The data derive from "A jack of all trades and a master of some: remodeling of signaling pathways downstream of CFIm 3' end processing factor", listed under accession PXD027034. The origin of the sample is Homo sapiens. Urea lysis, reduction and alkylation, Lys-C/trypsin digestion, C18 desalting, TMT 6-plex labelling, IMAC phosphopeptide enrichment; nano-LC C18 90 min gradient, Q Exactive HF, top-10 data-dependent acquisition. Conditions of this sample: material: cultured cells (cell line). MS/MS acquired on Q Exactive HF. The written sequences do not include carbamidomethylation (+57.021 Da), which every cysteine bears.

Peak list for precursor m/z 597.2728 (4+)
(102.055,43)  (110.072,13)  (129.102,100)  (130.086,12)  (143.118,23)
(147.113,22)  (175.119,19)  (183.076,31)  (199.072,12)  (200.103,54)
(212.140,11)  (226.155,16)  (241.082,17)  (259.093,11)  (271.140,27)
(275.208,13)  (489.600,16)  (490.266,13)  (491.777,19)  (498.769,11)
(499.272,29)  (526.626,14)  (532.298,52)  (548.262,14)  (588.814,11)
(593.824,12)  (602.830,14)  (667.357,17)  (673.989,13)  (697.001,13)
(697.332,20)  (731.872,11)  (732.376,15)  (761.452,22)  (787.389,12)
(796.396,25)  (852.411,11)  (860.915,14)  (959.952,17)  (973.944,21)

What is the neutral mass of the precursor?
(m/z − 1.00728) × 4 = 2385.062 Da.

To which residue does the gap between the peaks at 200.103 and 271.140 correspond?
With a residue mass of 71.037, alanine (A) matches the gap of 71.037.

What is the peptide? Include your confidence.
AQAVS[+79.9663]EEEEEEEGKSSSPKKK (confidence 98%)

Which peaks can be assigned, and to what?
Imm-E at 102.055; y1-H2O at 129.102; y1-NH3 at 130.086; y1 at 147.113; b2-NH3 at 183.076; b2 at 200.103; b3 at 271.140; y2 at 275.208; y11-H2O++ at 593.824; y11++ at 602.830; y12++ at 667.357; y13++ at 731.872; y13++ M+1 at 732.376; y7 at 761.452; y14-H2O++ at 787.389; y14++ at 796.396; y15-NH3++ at 852.411; y15++ at 860.915; y17-H3PO4++ at 959.952

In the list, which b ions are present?
b2 and b3.

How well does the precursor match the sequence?
The computed m/z is 597.2719; the error is therefore +1.5 ppm.

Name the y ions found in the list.
y1, y2, y7, y11, y12, y13, y14 and y15.

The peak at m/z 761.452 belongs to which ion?
Peak m/z 761.452 -> y7: the last 7 residues (SSSPKKK), charge 1+.